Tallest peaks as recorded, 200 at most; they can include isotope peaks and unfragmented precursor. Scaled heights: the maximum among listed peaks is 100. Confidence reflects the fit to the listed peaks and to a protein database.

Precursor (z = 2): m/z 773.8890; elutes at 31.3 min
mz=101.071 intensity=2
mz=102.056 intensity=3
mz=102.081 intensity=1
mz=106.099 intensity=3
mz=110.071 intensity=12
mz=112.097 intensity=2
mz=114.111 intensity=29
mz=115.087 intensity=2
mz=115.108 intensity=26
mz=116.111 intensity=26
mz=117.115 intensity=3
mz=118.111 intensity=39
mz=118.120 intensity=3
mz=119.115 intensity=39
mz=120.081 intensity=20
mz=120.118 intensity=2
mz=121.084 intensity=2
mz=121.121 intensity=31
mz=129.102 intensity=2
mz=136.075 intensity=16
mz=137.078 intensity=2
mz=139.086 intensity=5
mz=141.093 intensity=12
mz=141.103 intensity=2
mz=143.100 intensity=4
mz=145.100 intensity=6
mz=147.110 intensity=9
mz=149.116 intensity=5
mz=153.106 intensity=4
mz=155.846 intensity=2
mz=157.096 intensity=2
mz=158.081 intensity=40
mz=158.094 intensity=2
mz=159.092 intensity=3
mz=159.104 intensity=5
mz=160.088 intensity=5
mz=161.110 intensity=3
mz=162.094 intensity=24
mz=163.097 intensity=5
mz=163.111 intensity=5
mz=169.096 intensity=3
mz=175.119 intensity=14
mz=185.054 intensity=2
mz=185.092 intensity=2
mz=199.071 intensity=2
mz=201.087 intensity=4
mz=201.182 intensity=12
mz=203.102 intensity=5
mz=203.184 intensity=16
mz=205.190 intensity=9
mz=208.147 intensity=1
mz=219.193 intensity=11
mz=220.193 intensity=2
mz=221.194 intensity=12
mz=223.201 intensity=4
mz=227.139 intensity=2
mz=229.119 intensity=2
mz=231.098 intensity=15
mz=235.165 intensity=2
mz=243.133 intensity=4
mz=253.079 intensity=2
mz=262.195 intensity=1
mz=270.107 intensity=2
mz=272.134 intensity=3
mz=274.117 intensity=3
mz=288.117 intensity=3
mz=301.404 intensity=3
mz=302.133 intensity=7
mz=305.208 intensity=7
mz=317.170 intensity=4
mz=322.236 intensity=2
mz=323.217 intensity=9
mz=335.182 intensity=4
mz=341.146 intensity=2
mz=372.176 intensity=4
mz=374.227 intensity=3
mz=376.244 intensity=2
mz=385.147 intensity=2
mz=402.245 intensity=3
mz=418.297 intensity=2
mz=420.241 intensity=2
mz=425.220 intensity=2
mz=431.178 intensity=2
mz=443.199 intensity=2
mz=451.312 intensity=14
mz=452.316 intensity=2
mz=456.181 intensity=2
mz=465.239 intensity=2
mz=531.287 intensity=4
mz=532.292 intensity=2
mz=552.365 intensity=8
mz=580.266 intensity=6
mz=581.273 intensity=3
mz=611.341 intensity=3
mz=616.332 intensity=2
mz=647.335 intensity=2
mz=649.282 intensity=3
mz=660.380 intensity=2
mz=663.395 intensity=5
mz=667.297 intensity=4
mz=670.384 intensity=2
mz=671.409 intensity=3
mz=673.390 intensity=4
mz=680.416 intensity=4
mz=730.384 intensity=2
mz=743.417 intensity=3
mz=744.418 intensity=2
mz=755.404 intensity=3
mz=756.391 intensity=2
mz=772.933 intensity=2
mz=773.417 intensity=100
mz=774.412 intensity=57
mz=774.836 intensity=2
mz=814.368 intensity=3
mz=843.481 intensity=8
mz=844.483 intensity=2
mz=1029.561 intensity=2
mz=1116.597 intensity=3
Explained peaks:
ion	m/z
immonium Q	101.071
immonium E	102.056
reporter ion	114.111
reporter ion	115.108
reporter ion	116.111
reporter ion	117.115
reporter ion	118.111
reporter ion	118.120
reporter ion	119.115
reporter ion	120.118
reporter ion	121.121
immonium Y	136.075
immonium Y 13C	137.078
immonium W	159.092
a2	203.102
b2	231.098
b3	302.133
b4	431.178
y1	451.312
y1 13C	452.316
y2	552.365
y3-NH3	663.395
y3	680.416
y4	843.481
y4 13C	844.483
y5	1029.561
y6	1116.597
Rank 1: TEAESWYQTK[+304.2054] [99%]
Mods: an iTRAQ 8-plex tag on K10
Calculated monoisotopic mass: 1545.7618 Da
Precursor mass error: +1.1 ppm
Intensity explained: 34%
Observed mass: 1545.763 Da

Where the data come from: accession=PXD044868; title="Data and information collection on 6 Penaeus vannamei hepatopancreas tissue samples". organism=Penaeus vannamei. Conditions of this sample: material: hepatopancreas; treatment: white spot syndrome virus infection; time: 12 h post infection. The protease here was trypsin. Spectrometer: Q Exactive HF.